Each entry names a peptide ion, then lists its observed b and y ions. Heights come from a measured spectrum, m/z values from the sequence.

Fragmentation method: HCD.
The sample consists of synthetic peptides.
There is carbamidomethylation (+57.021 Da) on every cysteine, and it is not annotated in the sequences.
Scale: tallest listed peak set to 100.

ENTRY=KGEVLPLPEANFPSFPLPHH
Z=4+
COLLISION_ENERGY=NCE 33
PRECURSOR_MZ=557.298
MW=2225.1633
    Peak m/z    Intensity        label
    156.0768           64           y1
    186.1237            1           b2
    195.5979            1       y3(2+)
    252.1399            1       y4(2+)
    264.1630            2       b5(2+)
    293.1357            8           y2
    300.6663           23       y5(2+)
    312.6894           13       b6(2+)
    315.1663            4           b3
    374.2005            4       y6(2+)
    390.1884           66           y3
    398.2014            1      y10(3+)
    414.2347           13           b4
    417.7578            2       b8(2+)
    466.2429            5       y8(2+)
    482.2791            2       b9(2+)
    503.2725            5           y4
    517.7977            3      b10(2+)
    527.3188          100           b5
    539.7771            2       y9(2+)
    574.8192            1      b11(2+)
    600.3253           56           y5
    624.3715           13           b6
    648.3533            6      b12(2+)
    737.4556           35           b7
    745.3647           10      y13(2+)
    747.3937            6           y6
    834.4257            5           y7
    931.4785           18           y8
    963.5510            2           b9
   1034.5880            1          b10
   1078.5469            2           y9
   1148.6310            5          b11
   1192.5898            1          y10
   1263.6270            2          y11
   1295.6995            1          b12

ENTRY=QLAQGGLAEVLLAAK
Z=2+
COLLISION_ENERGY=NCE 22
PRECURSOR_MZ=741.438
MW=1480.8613
    Peak m/z    Intensity        label
    147.1128            7           y1
    218.1499           15           y2
    242.1499           45           b2
    289.1870           23           y3
    313.1870           36           b3
    402.2711           14           y4
    441.2456           20           b4
    498.2671            6           b5
    515.3552           12           y5
    585.3481           25      y12(2+)
    614.4236           11           y6
    620.8666           25      y13(2+)
    668.3726           10           b7
    677.4086            5      y14(2+)
    739.4097            2           b8
    743.4662           22           y7
    814.5033           53           y8
    927.5873           16           y9
    984.6088           29          y10
   1041.6302          100          y11
   1080.6047            2          b11
   1169.6888           38          y12
   1193.6888            6          b12
   1240.7260           67          y13
   1264.7260            3          b13

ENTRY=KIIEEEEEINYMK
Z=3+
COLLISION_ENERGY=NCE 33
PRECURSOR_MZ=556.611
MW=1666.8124
    Peak m/z    Intensity        label
    147.1128           44           y1
    242.1863           11           b2
    242.6601            1       b4(2+)
    278.1533           47           y2
    334.6754            5       y5(2+)
    355.2704           38           b3
    371.7027            1       b6(2+)
    441.2166           44           y3
    484.3130           24           b4
    500.7453            1       b8(2+)
    555.2595          100           y4
    613.3555           40           b5
    668.3436           71           y5
    695.8405            1      b11(2+)
    742.3981           38           b6
    797.3862           54           y6
    871.4407           26           b7
    926.4288           25           y7
   1000.4833           27           b8
   1055.4714            3           y8
   1113.5674            2           b9
   1184.5140            1           y9
   1227.6104            2          b10

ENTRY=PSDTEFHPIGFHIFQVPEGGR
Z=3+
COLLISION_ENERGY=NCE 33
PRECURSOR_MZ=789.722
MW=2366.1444
    Peak m/z    Intensity        label
    175.1190            9           y1
    185.0921           13           b2
    232.1404            1           y2
    258.1323            3       y5(2+)
    289.1619           26           y3
    300.1190           20           b3
    401.1667            7           b4
    407.6719            2       b7(2+)
    418.2045            3           y4
    512.7404            1       b9(2+)
    515.2573           87           y5
    530.2093           14           b5
    541.2511            3      b10(2+)
    570.3015            8      y10(2+)
    614.3256           33           y6
    614.7853            4      b11(2+)
    672.3464            6      y12(2+)
    677.2777           10           b6
    683.3148           34      b12(2+)
    728.8884            4      y13(2+)
    739.8568            9      b13(2+)
    742.3842           35           y7
    777.4148           33      y14(2+)
    813.3910            6      b14(2+)
    814.3366           26           b7
    845.9443            5      y15(2+)
    877.4203            6      b15(2+)
    889.4526          100           y8
    919.4785            5      y16(2+)
    926.9545            2      b16(2+)
    975.4809            2      b17(2+)
    983.9998            3      y17(2+)
   1002.5367           33           y9
   1024.4734            4           b9
   1034.5236            3      y18(2+)
   1092.0371            2      y19(2+)
   1135.5531            5      y20(2+)
   1139.5956           12          y10
   1228.5634           11          b11
   1286.6641            1          y11
   1343.6855            8          y12
   1365.6222            3          b12
   1456.7695            2          y13
   1553.8223            9          y14